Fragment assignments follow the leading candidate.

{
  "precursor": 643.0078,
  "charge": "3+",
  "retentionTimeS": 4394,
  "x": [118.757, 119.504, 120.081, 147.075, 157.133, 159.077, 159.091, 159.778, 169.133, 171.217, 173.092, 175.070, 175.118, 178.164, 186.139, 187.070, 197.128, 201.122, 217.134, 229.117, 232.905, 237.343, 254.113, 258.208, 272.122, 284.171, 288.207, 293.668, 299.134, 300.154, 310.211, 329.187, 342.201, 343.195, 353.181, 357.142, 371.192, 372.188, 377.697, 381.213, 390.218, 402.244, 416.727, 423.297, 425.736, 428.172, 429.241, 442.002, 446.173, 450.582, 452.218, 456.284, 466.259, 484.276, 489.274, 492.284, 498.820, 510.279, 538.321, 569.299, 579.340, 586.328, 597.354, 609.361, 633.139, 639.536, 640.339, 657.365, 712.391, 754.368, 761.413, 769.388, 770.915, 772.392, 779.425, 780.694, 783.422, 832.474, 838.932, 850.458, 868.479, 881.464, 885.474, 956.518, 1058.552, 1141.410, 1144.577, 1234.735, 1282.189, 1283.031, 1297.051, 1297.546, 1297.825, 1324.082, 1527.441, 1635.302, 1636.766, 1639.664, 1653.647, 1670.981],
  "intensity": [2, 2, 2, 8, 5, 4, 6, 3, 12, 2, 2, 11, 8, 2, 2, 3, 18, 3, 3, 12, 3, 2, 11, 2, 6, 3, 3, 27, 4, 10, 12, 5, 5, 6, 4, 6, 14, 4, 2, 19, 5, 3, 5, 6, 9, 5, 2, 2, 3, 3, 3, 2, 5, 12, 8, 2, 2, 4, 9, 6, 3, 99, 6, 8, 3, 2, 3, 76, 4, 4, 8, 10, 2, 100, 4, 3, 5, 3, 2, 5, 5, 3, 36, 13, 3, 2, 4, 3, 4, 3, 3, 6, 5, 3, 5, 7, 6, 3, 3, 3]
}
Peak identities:
mz,ion
175.12,y1 +R
402.24,y3 +NL
489.27,y4 +S
586.33,y5 +P
293.67,y5++
657.37,y6 +A
329.19,y6++
772.39,y7 +D
885.47,y8 +I
956.52,y9 +A
175.07,b2 +SS
272.12,b3 +P
371.19,b4 +V
484.28,b5 +I
597.35,b6 +I
712.39,b7 +D
783.42,b8 +A
569.30,y5-NH3
640.34,y6-NH3
377.70,y7-H2O++
254.11,b3-H2O
353.18,b4-H2O
466.26,b5-H2O
147.08,a2
343.20,a4
159.08,AS internal
169.13,PV-CO internal
173.09,TA internal
187.07,DA internal
197.13,PV internal
201.12,ID-CO internal
229.12,ID internal
299.13,PSN internal
300.15,IDA internal
310.21,PVI internal
342.20,IID internal
423.30,PVII internal
538.32,PVIID internal
609.36,PVIIDA internal
Best hit: SSPVIIDASTAIDAPSNLR [very strong, 99%]
Modified residues: none
Formula: C82H139N23O30
Calculated monoisotopic mass: 1926.0058 Da
Mass error: -2.2 ppm
Matched intensity: 71%
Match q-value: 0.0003
Stretches of unproven order: S9-T10, N17-L18

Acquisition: The peptides result from digestion with trypsin. Instrument | LTQ Orbitrap Velos.